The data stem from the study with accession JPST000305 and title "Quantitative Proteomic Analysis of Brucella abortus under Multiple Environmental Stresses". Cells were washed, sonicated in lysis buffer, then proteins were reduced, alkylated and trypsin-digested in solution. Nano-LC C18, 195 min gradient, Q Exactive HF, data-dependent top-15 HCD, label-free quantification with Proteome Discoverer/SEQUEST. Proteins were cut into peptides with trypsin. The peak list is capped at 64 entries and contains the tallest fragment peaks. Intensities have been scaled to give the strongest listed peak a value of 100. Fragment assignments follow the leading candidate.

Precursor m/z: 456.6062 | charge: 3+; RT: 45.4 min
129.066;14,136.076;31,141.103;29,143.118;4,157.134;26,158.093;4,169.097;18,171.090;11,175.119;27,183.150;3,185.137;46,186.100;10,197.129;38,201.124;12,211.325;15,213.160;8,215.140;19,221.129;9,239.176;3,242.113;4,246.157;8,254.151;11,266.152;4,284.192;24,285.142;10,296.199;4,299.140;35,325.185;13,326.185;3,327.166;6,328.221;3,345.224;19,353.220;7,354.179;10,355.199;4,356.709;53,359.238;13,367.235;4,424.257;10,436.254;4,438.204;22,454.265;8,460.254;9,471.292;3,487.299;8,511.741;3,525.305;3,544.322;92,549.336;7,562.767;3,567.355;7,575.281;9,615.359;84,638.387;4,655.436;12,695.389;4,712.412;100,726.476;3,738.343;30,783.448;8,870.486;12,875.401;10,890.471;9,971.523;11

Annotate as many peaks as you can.
y7+	712.412
y5+	544.322
y6+	615.359
y7++	356.709
int LT-H2O	197.129
int AP-CO	141.103
y1+	175.119
a2+	157.134
int LT	215.140
int AP	169.097
int AG	129.066
y3+	359.238
y9+	870.486
y10+	971.523
int PAGQ	354.179
y8+	783.448
y2+	246.157
int VL	213.160
y4+	487.299
b6-H2O+	567.355
int SAPA	327.166
y1-NH3+	158.093
b7-H2O+	638.387
y7-NH3+	695.389

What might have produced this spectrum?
{"LAVLTSAPAGQIAR": "99%"}

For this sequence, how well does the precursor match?
Error +2.6 ppm vs. calculated m/z 456.6050.

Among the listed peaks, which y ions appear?
y1, y2, y3, y4, y5, y6, y7, y8, y9 and y10.

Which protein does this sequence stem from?
Large ribosomal subunit protein uL10 (rplJ, P41107), residues 147 to 160.

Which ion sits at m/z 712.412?
The peak at m/z 712.412 is y7+: the last 7 residues (PAGQIAR), charge 1+.